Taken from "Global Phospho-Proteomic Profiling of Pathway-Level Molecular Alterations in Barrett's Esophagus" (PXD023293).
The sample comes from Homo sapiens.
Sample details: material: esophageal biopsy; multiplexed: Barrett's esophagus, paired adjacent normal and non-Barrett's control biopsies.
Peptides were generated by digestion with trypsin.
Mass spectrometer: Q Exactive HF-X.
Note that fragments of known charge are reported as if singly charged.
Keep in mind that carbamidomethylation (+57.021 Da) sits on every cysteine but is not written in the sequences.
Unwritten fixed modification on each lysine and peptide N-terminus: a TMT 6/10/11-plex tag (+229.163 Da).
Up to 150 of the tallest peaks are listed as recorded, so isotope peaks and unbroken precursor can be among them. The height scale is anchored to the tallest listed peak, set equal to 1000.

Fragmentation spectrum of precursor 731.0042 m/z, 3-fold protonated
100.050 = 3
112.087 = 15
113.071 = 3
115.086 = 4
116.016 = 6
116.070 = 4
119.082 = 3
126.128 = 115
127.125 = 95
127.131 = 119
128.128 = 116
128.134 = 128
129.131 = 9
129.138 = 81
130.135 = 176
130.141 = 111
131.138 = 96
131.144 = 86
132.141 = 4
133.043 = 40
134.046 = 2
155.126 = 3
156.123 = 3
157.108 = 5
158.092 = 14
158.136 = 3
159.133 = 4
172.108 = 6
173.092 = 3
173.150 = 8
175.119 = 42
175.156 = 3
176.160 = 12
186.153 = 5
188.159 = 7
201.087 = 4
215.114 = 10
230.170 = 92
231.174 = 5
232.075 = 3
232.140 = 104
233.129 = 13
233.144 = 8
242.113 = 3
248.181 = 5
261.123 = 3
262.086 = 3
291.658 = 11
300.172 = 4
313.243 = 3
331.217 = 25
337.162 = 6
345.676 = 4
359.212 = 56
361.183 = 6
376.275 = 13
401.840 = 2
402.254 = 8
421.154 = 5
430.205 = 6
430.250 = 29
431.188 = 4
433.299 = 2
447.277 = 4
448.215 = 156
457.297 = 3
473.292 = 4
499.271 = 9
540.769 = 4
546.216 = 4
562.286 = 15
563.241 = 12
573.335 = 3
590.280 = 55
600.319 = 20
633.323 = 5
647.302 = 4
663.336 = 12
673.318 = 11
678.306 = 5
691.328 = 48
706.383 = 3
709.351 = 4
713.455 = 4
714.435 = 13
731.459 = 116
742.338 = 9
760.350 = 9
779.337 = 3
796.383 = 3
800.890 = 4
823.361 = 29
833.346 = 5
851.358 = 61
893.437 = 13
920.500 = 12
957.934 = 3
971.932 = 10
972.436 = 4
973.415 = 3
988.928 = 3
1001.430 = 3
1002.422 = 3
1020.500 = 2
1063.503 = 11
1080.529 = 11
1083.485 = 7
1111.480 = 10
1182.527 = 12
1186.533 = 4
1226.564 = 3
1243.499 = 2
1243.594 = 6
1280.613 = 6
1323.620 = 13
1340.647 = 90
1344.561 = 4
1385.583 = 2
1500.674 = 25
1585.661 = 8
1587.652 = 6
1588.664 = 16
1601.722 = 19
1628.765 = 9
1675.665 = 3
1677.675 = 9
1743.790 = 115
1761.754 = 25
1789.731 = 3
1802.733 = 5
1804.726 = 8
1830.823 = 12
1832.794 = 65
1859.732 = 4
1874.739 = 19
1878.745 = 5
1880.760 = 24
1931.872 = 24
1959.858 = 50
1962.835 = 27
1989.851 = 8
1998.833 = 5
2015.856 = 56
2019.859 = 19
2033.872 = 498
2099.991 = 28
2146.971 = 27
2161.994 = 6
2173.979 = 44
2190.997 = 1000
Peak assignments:
m/z 2190.997: parent
m/z 130.135: tag reporter
m/z 448.215: y4
m/z 128.134: tag reporter
m/z 127.131: tag reporter
m/z 128.128: tag reporter
m/z 126.128: tag reporter
m/z 1743.790: b10
m/z 130.141: tag reporter
m/z 232.140: y2
m/z 131.138: tag reporter
m/z 127.125: tag reporter
m/z 230.170: cleaved tag
m/z 1340.647: y9
m/z 131.144: tag reporter
m/z 129.138: tag reporter
m/z 1832.794: y13
m/z 851.358: b5
m/z 359.212: b1
m/z 590.280: b3
m/z 1959.858: b12
m/z 691.328: b4
m/z 175.119: y1
m/z 133.043: C(cam) immonium
m/z 823.361: a5
m/z 430.250: b2
m/z 1500.674: y10
m/z 1761.754: y12
m/z 331.217: a1
m/z 1931.872: a12
m/z 1601.722: y11
m/z 562.286: a3
m/z 112.087: R-NH3 immonium
m/z 158.092: y1-NH3
m/z 1323.620: y9-NH3
m/z 893.437: internal-PYCKD
m/z 563.241: y5
m/z 663.336: a4
m/z 1830.823: b11
m/z 920.500: y6
m/z 673.318: b4-H2O
m/z 1080.529: y7
m/z 1063.503: y7-NH3
m/z 215.114: y2-NH3
m/z 1111.480: b7
m/z 1628.765: b9
m/z 129.131: tag reporter
m/z 402.254: a2
m/z 233.144: y2 iso1
m/z 1083.485: a7
m/z 1243.594: y8
m/z 430.205: y4-H2O
m/z 361.183: y3
m/z 833.346: b5-H2O
m/z 421.154: internal-CPY
m/z 157.108: y1-H2O
m/z 231.174: cleaved tag iso1
m/z 633.323: internal-CKD
m/z 540.769: y7++
m/z 132.141: tag reporter iso1
m/z 546.216: y5-NH3
m/z 431.188: y4-NH3
m/z 796.383: internal-YCKD
m/z 1226.564: y8-NH3
m/z 134.046: C(cam) immonium iso1
Proposed peptide: EACTCPYCKDSEGR, 99%
Precursor error: -0.1 ppm
Cleavages seen: 13 of 13
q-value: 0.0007
Taxon: Homo sapiens
Observed mass: 2189.991 Da